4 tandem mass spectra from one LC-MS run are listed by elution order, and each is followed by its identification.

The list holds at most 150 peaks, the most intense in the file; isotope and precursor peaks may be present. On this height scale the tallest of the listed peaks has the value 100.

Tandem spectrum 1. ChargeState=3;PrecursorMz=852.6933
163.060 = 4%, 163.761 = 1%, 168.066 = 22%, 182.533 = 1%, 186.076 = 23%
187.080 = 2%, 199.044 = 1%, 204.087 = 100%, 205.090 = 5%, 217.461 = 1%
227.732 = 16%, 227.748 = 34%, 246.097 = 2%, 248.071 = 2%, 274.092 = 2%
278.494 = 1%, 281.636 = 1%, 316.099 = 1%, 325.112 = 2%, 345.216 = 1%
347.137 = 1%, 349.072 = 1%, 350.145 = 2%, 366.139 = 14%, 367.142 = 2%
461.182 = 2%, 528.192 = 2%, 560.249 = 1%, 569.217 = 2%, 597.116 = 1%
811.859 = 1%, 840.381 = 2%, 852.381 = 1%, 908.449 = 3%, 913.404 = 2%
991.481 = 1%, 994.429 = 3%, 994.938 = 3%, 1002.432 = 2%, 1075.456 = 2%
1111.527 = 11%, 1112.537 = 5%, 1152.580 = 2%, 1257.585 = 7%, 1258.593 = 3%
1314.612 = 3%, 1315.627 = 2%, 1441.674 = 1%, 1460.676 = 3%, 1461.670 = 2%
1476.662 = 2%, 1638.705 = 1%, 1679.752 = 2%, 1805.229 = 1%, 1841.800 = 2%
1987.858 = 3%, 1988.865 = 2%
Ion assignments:
248.071 b2 +SC(cam)
347.137 b3 +V
461.182 b4 +N
560.249 b5 +V
168.066 oxonium HexNAc-2H2O
186.076 oxonium HexNAc-H2O
204.087 oxonium HexNAc
366.139 oxonium HexHexNAc
528.192 oxonium Hex2HexNAc
908.449 Y0
1111.527 Y1
1257.585 Y1+Fuc
1314.612 Y2
1460.676 Y2+Fuc
1476.662 Y3
1638.705 Y4
187.080 oxonium HexNAc-H2O iso1
205.090 oxonium HexNAc iso1
367.142 oxonium HexHexNAc iso1
1112.537 Y1 iso1
1258.593 Y1+Fuc iso1
1315.627 Y2 iso1
1461.670 Y2+Fuc iso1
Call: SC(cam)VN(HexNAc5Hex3Fuc1)VTTK (prob. 90%)
PTMs: carbamidomethylation on C2 and an N-glycan of composition HexNAc5Hex3Fuc1 on N4 | Precursor mass error: +0.6 ppm | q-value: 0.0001 | Neutral mass: 2555.058 Da

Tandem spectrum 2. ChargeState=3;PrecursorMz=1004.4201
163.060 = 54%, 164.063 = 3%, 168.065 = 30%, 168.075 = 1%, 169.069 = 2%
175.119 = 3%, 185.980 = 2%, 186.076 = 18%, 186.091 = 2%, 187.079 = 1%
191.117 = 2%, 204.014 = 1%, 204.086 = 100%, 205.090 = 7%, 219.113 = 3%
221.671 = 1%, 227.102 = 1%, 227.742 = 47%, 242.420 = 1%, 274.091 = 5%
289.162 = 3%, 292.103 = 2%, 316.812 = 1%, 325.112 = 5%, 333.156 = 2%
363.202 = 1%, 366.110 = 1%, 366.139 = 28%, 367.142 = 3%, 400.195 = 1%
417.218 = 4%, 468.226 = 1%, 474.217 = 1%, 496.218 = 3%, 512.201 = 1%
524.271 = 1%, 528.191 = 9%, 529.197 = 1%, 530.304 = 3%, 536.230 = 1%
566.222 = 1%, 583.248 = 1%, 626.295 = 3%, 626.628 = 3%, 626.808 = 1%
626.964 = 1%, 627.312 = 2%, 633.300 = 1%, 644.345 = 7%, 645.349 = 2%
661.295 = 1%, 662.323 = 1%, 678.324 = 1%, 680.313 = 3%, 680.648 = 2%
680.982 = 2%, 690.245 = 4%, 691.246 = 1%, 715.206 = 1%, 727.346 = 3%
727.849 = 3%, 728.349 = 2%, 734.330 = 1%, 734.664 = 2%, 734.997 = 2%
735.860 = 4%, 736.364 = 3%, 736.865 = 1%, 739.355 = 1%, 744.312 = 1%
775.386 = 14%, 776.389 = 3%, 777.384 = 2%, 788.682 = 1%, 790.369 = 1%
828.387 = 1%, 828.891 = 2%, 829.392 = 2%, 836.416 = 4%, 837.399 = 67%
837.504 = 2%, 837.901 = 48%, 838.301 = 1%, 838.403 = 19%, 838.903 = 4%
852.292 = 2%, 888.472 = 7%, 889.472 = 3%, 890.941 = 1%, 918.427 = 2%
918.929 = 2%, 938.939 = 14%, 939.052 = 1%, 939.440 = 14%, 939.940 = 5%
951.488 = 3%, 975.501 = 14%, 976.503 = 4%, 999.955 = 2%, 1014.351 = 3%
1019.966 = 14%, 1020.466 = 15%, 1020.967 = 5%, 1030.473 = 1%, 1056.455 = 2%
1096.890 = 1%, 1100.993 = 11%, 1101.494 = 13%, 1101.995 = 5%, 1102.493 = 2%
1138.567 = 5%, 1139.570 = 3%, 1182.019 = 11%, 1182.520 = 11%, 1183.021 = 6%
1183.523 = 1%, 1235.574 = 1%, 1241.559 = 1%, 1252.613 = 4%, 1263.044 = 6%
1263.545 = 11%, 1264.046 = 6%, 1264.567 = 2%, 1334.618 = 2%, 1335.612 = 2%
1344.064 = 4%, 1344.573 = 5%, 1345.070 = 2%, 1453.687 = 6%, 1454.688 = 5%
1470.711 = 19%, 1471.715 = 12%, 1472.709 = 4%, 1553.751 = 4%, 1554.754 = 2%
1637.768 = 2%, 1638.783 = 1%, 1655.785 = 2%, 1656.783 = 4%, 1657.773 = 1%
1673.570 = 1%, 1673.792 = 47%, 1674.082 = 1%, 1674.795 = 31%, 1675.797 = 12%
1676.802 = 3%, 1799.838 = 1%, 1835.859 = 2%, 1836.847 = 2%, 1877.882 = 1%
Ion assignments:
175.119 y1 +R
289.162 y2 +N
417.218 y3 +Q
530.304 y4 +L
644.345 y5 +N
775.386 y6 +M
888.472 y7 +I
975.501 y8 +S
1138.567 y9 +Y
1252.613 y10 +N
219.113 b2 +FA
333.156 b3 +N
496.218 b4 +Y
1235.574 y10-NH3
566.222 b5-NH3
678.324 b6-H2O
191.117 a2
468.226 a4
168.065 oxonium HexNAc-2H2O
186.076 oxonium HexNAc-H2O
204.086 oxonium HexNAc
366.139 oxonium HexHexNAc
528.191 oxonium Hex2HexNAc
626.295 Y2(3+)
680.313 Y3(3+)
734.330 Y4(3+)
735.860 Y0(2+)
837.399 Y1(2+)
938.939 Y2(2+)
1019.966 Y3(2+)
1100.993 Y4(2+)
1182.019 Y5(2+)
1470.711 Y0
1673.792 Y1
169.069 oxonium HexNAc-2H2O iso1
187.079 oxonium HexNAc-H2O iso1
205.090 oxonium HexNAc iso1
367.142 oxonium HexHexNAc iso1
529.197 oxonium Hex2HexNAc iso1
626.628 Y2(3+) iso1
626.964 Y2(3+) iso2
645.349 y5 iso1
680.648 Y3(3+) iso1
680.982 Y3(3+) iso2
734.664 Y4(3+) iso1
734.997 Y4(3+) iso2
736.364 Y0(2+) iso1
736.865 Y0(2+) iso2
776.389 y6 iso1
837.901 Y1(2+) iso1
838.403 Y1(2+) iso2
838.903 Y1(2+) iso3
889.472 y7 iso1
939.440 Y2(2+) iso1
939.940 Y2(2+) iso2
976.503 y8 iso1
1020.466 Y3(2+) iso1
1020.967 Y3(2+) iso2
1101.494 Y4(2+) iso1
1101.995 Y4(2+) iso2
1102.493 Y4(2+) iso3
1139.570 y9 iso1
1182.520 Y5(2+) iso1
1183.021 Y5(2+) iso2
1183.523 Y5(2+) iso3
1471.715 Y0 iso1
1472.709 Y0 iso2
1674.795 Y1 iso1
1675.797 Y1 iso2
1676.802 Y1 iso3
Call: FANYSIMNLQNR, glycosylated (about 1541 Da of glycan, composition uncertain) (prob. 90%)
Neutral mass: 3010.238 Da

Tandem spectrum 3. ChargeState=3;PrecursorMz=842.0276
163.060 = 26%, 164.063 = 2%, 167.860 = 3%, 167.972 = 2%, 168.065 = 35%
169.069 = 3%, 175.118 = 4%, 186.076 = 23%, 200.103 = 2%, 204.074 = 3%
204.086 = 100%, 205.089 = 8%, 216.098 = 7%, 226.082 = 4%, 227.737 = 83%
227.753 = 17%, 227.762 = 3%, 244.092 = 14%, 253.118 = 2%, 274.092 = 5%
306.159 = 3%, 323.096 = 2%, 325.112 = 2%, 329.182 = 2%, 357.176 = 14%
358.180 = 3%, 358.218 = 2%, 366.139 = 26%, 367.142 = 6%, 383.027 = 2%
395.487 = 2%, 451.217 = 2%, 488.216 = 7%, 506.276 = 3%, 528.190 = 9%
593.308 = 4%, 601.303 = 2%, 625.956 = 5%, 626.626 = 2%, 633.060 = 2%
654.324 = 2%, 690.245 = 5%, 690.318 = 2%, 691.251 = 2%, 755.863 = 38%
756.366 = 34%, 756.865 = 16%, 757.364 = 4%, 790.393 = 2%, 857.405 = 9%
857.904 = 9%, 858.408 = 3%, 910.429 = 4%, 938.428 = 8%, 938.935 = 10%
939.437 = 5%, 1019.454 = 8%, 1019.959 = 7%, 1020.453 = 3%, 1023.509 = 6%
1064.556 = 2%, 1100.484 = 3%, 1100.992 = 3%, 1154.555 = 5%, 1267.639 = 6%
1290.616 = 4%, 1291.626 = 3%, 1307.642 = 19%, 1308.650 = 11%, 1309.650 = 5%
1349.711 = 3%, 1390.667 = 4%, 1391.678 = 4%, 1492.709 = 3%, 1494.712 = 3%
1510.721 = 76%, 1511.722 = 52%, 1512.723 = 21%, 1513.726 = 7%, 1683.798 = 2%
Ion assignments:
175.118 y1 +R
306.159 y2 +M
506.276 y4 +SL
593.308 y5 +S
1064.556 y9
244.092 b2 +NE
357.176 b3 +L
488.216 b4 +M
601.303 b5 +L
690.318 y6-NH3
226.082 b2-H2O
216.098 a2
329.182 a3
168.065 oxonium HexNAc-2H2O
186.076 oxonium HexNAc-H2O
204.086 oxonium HexNAc
366.139 oxonium HexHexNAc
528.190 oxonium Hex2HexNAc
625.956 Y3(3+)
654.324 Y0(2+)
755.863 Y1(2+)
857.405 Y2(2+)
938.428 Y3(2+)
1019.454 Y4(2+)
1100.484 Y5(2+)
1307.642 Y0
1510.721 Y1
358.218 int. LML
169.069 oxonium HexNAc-2H2O iso1
205.089 oxonium HexNAc iso1
358.180 b3 iso1
367.142 oxonium HexHexNAc iso1
756.366 Y1(2+) iso1
756.865 Y1(2+) iso2
757.364 Y1(2+) iso3
857.904 Y2(2+) iso1
858.408 Y2(2+) iso2
938.935 Y3(2+) iso1
939.437 Y3(2+) iso2
1019.959 Y4(2+) iso1
1020.453 Y4(2+) iso2
1100.992 Y5(2+) iso1
1308.650 Y0 iso1
1309.650 Y0 iso2
1511.722 Y1 iso1
1512.723 Y1 iso2
1513.726 Y1 iso3
Call: NELMLN(HexNAc2Hex5)SSLMR (prob. 90%)
PTMs: an N-glycan of composition HexNAc2Hex5 on N6 | Precursor mass error: +0.3 ppm | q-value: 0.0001 | Neutral mass: 2523.061 Da

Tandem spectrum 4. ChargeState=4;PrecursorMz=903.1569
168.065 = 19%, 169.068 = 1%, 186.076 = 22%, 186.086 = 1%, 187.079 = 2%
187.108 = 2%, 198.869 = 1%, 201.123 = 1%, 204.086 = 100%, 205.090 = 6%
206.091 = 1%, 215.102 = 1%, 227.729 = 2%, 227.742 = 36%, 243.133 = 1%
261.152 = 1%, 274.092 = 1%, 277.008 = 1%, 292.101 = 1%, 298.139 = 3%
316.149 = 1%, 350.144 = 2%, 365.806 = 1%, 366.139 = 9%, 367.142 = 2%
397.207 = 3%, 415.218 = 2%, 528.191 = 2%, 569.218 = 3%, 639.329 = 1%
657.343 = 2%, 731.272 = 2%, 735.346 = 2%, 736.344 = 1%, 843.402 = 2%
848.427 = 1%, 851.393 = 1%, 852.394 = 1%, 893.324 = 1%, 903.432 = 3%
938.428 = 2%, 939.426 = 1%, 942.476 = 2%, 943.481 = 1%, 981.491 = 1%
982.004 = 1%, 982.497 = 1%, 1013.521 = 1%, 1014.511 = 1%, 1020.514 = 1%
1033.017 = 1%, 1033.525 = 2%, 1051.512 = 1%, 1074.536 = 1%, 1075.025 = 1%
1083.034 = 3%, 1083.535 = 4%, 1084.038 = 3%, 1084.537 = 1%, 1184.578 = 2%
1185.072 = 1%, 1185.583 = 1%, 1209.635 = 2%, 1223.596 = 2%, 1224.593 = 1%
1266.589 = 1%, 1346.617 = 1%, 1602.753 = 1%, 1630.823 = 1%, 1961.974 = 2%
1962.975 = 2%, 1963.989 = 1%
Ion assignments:
735.346 y6
215.102 b2 +DV
316.149 b3 +T
415.218 b4 +V
657.343 b6 +IE
843.402 b8 +GE
942.476 b9 +V
1013.521 b10 +A
298.139 b3-H2O
397.207 b4-H2O
1209.635 b12-H2O
187.108 a2
168.065 oxonium HexNAc-2H2O
186.076 oxonium HexNAc-H2O
204.086 oxonium HexNAc
366.139 oxonium HexHexNAc
528.191 oxonium Hex2HexNAc
981.491 Y0(2+)
1083.034 Y1(2+)
1184.578 Y2(2+)
1961.974 Y0
201.123 int. VT
243.133 int. IE
169.068 oxonium HexNAc-2H2O iso1
187.079 oxonium HexNAc-H2O iso1
205.090 oxonium HexNAc iso1
206.091 oxonium HexNAc iso2
367.142 oxonium HexHexNAc iso1
736.344 y6 iso1
943.481 b9 iso1
1083.535 Y1(2+) iso1
1084.038 Y1(2+) iso2
1084.537 Y1(2+) iso3
1185.072 Y2(2+) iso1
1185.583 Y2(2+) iso2
1962.975 Y0 iso1
1963.989 Y0 iso2
Call: DVTVIEGEVATISC(cam)QVNK carrying about 1648 Da of N-glycan of unsettled composition (prob. 90%)
Neutral mass: 3608.598 Da

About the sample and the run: Protease: trypsin. Spectra were acquired by HCD fragmentation.